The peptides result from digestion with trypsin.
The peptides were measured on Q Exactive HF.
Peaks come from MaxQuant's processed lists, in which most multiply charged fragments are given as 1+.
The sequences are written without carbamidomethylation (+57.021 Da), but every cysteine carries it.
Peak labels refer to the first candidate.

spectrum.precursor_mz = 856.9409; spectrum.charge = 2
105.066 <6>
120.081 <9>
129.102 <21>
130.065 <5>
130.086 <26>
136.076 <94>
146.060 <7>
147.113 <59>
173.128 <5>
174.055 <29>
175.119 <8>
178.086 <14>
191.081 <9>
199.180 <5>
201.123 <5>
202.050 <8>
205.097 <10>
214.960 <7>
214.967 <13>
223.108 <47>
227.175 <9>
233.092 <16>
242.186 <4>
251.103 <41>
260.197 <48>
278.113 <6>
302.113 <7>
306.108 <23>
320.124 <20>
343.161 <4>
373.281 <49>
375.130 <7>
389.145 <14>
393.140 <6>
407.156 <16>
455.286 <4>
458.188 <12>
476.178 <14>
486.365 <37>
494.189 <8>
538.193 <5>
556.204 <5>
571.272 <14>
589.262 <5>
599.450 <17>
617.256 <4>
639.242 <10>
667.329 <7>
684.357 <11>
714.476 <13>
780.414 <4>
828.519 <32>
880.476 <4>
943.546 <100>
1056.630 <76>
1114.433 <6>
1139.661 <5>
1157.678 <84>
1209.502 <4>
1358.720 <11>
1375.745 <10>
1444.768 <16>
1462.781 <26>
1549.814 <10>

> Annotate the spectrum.
147.11 -> y1+ | 260.20 -> y2+ | 373.28 -> y3+ | 486.37 -> y4+ | 599.45 -> y5+ | 714.48 -> y6+ | 828.52 -> y7+ | 943.55 -> y8+ | 1056.63 -> y9+ | 1157.68 -> y10+ | 1375.75 -> y11+ | 1462.78 -> y12+ | 1549.81 -> y13+ | 251.10 -> b2+ | 556.20 -> b4+ | 1114.43 -> b9+ | 129.10 -> y1-H2O+ | 130.09 -> y1-NH3+ | 242.19 -> y2-H2O+ | 1139.66 -> y10-H2O+ | 1358.72 -> y11-NH3+ | 1444.77 -> y12-H2O+ | 233.09 -> b2-H2O+ | 320.12 -> b3-H2O+ | 538.19 -> b4-H2O+ | 639.24 -> b5-H2O+ | 1209.50 -> b10-H2O+ | 223.11 -> a2+ | 199.18 -> internal IL-CO | 227.18 -> internal IL | 278.11 -> internal SW(+31.99)-CO | 306.11 -> internal SW(+31.99) | 343.16 -> internal LDN | 375.13 -> internal SSW(+31.99)-H2O | 389.15 -> internal SW(+31.99)T-H2O | 393.14 -> internal SSW(+31.99) | 407.16 -> internal SW(+31.99)T | 455.29 -> internal DILL | 458.19 -> internal LDND | 494.19 -> internal SSW(+31.99)T | 136.08 -> imm Y

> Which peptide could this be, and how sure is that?
YSSW(+31.99)TLDNDILLIK (90%)

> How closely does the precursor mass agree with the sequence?
The m/z should be 856.9407 in theory, so the error is +0.2 ppm.

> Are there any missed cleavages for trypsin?
The peptide contains none.